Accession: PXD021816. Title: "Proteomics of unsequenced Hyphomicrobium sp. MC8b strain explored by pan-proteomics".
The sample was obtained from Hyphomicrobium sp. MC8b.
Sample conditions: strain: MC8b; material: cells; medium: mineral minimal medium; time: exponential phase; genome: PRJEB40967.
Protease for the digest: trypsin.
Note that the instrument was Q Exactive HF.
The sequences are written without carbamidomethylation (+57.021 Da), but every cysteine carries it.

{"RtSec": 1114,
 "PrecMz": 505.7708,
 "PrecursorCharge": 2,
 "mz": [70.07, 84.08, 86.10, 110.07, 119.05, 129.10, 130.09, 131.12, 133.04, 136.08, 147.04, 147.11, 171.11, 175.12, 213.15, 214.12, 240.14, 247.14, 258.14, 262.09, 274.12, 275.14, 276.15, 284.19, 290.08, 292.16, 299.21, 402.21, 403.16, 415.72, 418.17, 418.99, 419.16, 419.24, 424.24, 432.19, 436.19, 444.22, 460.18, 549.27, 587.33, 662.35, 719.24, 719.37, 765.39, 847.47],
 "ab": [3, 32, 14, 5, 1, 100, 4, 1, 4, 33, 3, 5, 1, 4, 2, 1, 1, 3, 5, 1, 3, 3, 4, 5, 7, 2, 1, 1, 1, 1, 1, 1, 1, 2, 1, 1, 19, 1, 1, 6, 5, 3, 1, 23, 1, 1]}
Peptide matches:
  YKGLICEK (0.99)
Chemical formula: C45H75N11O13S
Error: +0.4 ppm
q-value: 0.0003
Precursor neutral mass: 1009.527 Da
Assigned peaks:
imm(K-NH3) 84.08
imm(L/I) 86.10
y1-H2O 129.10
y1-NH3 130.09
imm(C(cam)) 133.04
imm(Y) 136.08
y1 147.11
y2-H2O 258.14
y4^2 275.14
y2 276.15
int. GLI 284.19
b2 292.16
int. KGL 299.21
int. ICE 403.16
y7-NH3^2 415.72
y3-H2O 418.17
y3-NH3 419.16
y7^2 424.24
y3 436.19
int. GLIC 444.22
y4 549.27
y5 662.35
y6 719.37
y7 847.47